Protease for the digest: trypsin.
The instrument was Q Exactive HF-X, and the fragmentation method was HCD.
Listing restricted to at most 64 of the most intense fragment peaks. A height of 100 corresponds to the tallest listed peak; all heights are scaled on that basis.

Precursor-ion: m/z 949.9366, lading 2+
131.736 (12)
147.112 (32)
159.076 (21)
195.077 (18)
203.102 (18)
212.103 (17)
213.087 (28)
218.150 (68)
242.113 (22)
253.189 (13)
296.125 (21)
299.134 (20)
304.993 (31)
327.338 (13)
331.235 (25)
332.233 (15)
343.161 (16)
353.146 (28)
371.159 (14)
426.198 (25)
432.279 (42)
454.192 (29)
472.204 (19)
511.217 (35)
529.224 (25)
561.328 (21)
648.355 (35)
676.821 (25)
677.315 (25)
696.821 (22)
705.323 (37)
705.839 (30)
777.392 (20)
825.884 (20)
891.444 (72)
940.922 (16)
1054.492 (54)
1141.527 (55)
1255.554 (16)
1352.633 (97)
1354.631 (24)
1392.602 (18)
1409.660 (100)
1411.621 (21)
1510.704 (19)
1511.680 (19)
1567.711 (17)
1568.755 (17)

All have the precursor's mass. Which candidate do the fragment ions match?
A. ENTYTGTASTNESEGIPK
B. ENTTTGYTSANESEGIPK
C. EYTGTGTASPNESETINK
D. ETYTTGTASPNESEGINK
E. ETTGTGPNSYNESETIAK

The peptide is ETTGTGPNSYNESETIAK (E).

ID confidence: 99%
Peak annotations:
mz,ion
147.112,y(1)
218.150,y(2)
331.235,y(3)
432.279,y(4)
561.328,y(5)
648.355,y(6)
777.392,y(7)
891.444,y(8)
1054.492,y(9)
1141.527,y(10)
1352.633,y(12)
676.821,y(12)^2+
1409.660,y(13)
705.323,y(13)^2+
1510.704,y(14)
1567.711,y(15)
1392.602,y(13)-NH3
696.821,y(13)-NH3^2+
825.884,y(16)-H2O^2+
213.087,b(2)-H2O
371.159,b(4)-H2O
472.204,b(5)-H2O
529.224,b(6)-H2O
203.102,a(2)
940.922,p-H2O^2+
159.076,int(TG)
212.103,int(PN)
299.134,int(PNS)